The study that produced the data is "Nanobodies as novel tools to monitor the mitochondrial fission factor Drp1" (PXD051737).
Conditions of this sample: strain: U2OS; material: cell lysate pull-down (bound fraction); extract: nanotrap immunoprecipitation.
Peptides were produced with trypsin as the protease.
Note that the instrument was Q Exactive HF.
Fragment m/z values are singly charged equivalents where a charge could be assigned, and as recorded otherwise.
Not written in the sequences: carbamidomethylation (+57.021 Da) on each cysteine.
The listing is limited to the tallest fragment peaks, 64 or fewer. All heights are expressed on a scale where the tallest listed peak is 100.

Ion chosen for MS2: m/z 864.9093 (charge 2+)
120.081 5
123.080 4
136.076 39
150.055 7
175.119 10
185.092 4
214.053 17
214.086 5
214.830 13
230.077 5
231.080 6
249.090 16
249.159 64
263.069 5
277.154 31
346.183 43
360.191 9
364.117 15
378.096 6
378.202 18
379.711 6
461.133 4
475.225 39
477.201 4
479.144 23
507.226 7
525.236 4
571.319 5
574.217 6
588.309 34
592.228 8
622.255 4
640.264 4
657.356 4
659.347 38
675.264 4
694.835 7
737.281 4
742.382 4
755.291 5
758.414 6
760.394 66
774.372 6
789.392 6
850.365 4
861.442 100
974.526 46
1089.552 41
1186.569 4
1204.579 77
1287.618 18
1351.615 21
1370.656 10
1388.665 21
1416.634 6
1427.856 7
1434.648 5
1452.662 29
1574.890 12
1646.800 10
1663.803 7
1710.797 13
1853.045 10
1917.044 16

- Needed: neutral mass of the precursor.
  It is 1727.804 Da, since (m/z − 1.00728) × 2 gives that value.

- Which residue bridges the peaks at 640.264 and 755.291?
  The spacing comes out at 115.027. That corresponds to aspartate (D), residue mass 115.027.

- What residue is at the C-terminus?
  Arginine (R)

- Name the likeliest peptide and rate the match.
  YLTM(ox)DDLTTALEGNR
Confidence in the match: 99%

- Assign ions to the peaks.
  - immonium Y, 136.076
- y1, 175.119
- TM(ox)-H2O internal, 231.080
- TM(ox) internal, 249.090
- a2, 249.159
- M(ox)D internal, 263.069
- b2, 277.154
- y3, 346.183
- b3-H2O, 360.191
- TM(ox)D internal, 364.117
- M(ox)DD internal, 378.096
- b3, 378.202
- y4, 475.225
- LTM(ox)D internal, 477.201
- TM(ox)DD internal, 479.144
- b4-H2O, 507.226
- b4, 525.236
- y5, 588.309
- b5-H2O, 622.255
- b5, 640.264
- y6, 659.347
- b6-H2O, 737.281
- y7-H2O, 742.382
- b6, 755.291
- y7, 760.394
- y14-H2O 2+, 774.372
- b7-H2O, 850.365
- y8, 861.442
- y9, 974.526
- y10, 1089.552
- y11-H2O, 1186.569
- y11, 1204.579
- y12-CH4SO, 1287.618
- y12, 1351.615
- y13-CH4SO, 1388.665
- y13-H2O, 1434.648
- y13, 1452.662

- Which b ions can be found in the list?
  b2, b3, b4, b5 and b6.